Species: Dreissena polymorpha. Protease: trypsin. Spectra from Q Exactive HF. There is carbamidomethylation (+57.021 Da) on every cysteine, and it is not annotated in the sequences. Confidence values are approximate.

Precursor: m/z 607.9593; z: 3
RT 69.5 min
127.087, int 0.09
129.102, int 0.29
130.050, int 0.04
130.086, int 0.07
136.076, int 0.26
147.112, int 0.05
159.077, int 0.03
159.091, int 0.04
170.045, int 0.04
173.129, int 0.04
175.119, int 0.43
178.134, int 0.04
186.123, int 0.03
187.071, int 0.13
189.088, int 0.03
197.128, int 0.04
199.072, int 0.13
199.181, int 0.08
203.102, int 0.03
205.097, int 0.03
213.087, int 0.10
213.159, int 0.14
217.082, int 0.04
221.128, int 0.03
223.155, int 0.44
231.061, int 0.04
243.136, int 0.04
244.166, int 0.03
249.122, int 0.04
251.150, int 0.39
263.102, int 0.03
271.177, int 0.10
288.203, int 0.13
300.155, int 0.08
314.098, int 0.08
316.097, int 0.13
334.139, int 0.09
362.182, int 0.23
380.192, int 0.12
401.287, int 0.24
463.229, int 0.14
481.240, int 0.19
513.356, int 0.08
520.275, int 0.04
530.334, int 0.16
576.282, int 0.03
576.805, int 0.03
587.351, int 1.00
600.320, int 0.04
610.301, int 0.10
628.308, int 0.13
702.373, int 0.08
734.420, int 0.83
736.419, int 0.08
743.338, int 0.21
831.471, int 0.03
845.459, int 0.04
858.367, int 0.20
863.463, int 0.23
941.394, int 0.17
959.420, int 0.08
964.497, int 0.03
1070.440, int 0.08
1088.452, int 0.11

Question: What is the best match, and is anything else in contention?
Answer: HIETFDDTEFGEIIR
Estimated confidence: 0.99

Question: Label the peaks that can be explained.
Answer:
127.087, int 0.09 [?]
129.102, int 0.29 [?]
130.050, int 0.04 [?]
130.086, int 0.07 [?]
136.076, int 0.26 [?]
147.112, int 0.05 [?]
159.077, int 0.03 [internal GE-28]
159.091, int 0.04 [?]
170.045, int 0.04 [?]
173.129, int 0.04 [?]
175.119, int 0.43 [y1]
178.134, int 0.04 [?]
186.123, int 0.03 [?]
187.071, int 0.13 [internal GE]
189.088, int 0.03 [internal DT-28]
197.128, int 0.04 [?]
199.072, int 0.13 [internal DT-18]
199.181, int 0.08 [?]
203.102, int 0.03 [?]
205.097, int 0.03 [internal FG]
213.087, int 0.10 [?]
213.159, int 0.14 [?]
217.082, int 0.04 [internal DT]
221.128, int 0.03 [internal TF-28]
223.155, int 0.44 [a2]
231.061, int 0.04 [internal DD]
243.136, int 0.04 [internal IE]
244.166, int 0.03 [?]
249.122, int 0.04 [internal TF]
251.150, int 0.39 [b2]
263.102, int 0.03 [internal FD]
271.177, int 0.10 [y2-17]
288.203, int 0.13 [y2]
300.155, int 0.08 [internal GEI]
314.098, int 0.08 [?]
316.097, int 0.13 [?]
334.139, int 0.09 [internal EFG]
362.182, int 0.23 [b3-18]
380.192, int 0.12 [b3]
401.287, int 0.24 [y3]
463.229, int 0.14 [b4-18]
481.240, int 0.19 [b4]
513.356, int 0.08 [?]
520.275, int 0.04 [?]
530.334, int 0.16 [y4]
576.282, int 0.03 [?]
576.805, int 0.03 [?]
587.351, int 1.00 [y5]
600.320, int 0.04 [?]
610.301, int 0.10 [b5-18]
628.308, int 0.13 [b5]
702.373, int 0.08 [?]
734.420, int 0.83 [y6]
736.419, int 0.08 [?]
743.338, int 0.21 [b6]
831.471, int 0.03 [?]
845.459, int 0.04 [y7-18]
858.367, int 0.20 [b7]
863.463, int 0.23 [y7]
941.394, int 0.17 [b8-18]
959.420, int 0.08 [b8]
964.497, int 0.03 [?]
1070.440, int 0.08 [b9-18]
1088.452, int 0.11 [b9]

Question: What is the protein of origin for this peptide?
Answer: RNA helicase (DPMN_135998, A0A9D4JDD9), residues 291 to 305.

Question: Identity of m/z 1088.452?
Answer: m/z 1088.452, ion b9, the first 9 residues (HIETFDDTE), charge 1+.

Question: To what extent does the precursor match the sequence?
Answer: Theoretical m/z = 607.9600, thus error = -1.1 ppm.

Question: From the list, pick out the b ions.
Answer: b2, b3, b4, b5, b6, b7, b8 and b9.